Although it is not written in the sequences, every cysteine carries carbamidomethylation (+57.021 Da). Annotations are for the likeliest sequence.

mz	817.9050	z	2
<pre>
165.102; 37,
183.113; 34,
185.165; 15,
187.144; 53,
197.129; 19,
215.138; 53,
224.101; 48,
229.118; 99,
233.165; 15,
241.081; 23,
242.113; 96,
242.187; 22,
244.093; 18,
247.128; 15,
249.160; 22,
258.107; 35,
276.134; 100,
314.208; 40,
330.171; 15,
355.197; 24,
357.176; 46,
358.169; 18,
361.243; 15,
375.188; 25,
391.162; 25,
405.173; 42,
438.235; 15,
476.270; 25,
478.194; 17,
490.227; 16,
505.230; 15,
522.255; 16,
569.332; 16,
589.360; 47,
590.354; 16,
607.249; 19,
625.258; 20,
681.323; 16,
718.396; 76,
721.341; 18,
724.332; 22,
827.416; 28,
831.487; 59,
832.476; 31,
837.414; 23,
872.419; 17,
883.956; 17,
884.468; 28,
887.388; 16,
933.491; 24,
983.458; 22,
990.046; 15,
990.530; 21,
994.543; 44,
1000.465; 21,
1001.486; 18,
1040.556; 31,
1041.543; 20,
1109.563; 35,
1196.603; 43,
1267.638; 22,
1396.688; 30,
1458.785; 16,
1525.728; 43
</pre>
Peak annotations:
y2 247.128
y3 375.188
y4 522.255
b7 837.414
b8 1000.465
y2-H2O 229.118
y3-H2O 357.176
y4-NH3 505.230
b2-H2O 183.113
b8-NH3 983.458
Proposed peptide: ISFNEFVYIFQEV (90%)
Mods: none
Mass error: -4.5 ppm
Intensity explained: 16%
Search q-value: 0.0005
Precursor neutral mass: 1633.795 Da
Peptide ends: one end was not made by the enzyme

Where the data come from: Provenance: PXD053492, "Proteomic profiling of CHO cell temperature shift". Material from Cricetulus griseus was analysed. Recorded for this sample: strain: CHO-K1 (monoclonal antibody producing); material: cells; medium: SFM-II; treatment: temperature shift to 31 °C. Protease used: trypsin. Precursors were fragmented using HCD; instrument: Orbitrap Eclipse.